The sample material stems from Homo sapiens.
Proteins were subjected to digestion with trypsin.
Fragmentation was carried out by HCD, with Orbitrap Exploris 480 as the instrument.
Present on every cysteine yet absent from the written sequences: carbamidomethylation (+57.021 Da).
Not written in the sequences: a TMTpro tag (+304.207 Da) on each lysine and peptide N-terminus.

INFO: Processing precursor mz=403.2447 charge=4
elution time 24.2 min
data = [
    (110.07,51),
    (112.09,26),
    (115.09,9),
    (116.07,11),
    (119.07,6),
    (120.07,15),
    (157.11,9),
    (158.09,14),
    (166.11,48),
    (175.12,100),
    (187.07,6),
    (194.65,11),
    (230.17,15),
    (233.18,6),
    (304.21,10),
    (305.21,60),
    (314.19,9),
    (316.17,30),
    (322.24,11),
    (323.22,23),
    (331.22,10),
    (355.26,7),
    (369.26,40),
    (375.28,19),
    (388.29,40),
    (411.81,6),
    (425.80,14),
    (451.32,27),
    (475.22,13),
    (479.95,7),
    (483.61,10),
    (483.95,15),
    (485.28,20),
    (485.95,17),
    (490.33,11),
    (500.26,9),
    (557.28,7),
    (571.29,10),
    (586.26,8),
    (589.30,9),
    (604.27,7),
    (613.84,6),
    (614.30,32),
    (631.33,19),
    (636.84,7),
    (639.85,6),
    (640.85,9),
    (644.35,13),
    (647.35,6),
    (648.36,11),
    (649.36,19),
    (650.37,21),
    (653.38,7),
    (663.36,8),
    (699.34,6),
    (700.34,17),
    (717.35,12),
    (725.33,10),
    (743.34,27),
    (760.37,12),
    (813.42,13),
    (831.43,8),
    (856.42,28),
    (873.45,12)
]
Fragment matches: y1 +R = 175.12, y2 +R = 331.22, y2^2 = 166.11, y6 = 631.33, y6^2 = 316.17, y7 +E = 760.37, y8 +L = 873.45, b1^2 +K = 369.26, b2^2 +L = 425.80, b3^2 +E = 490.33, y1-H2O = 157.11, y1-NH3 = 158.09, y2-NH3 = 314.19, y4-NH3 = 500.26, y5-NH3 = 557.28, y6-NH3 = 614.30, y7-NH3 = 743.34, y8-NH3 = 856.42, immonium R-NH3 = 112.09, intact tag = 305.21
Best match: KLEGGGERR
How sure: 98%
Competing matches: n/a
Mods: only the fixed ones
Elemental formula: C56[13C]14H122N18[15N]4O20
Calculated mass: 1608.9557 Da
Share of listed intensity explained: 48%
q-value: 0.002
Protein: Histone H1.10 (H1-10, Q92522)
Position in protein: 120-128
Order not shown by the fragments: G4-E7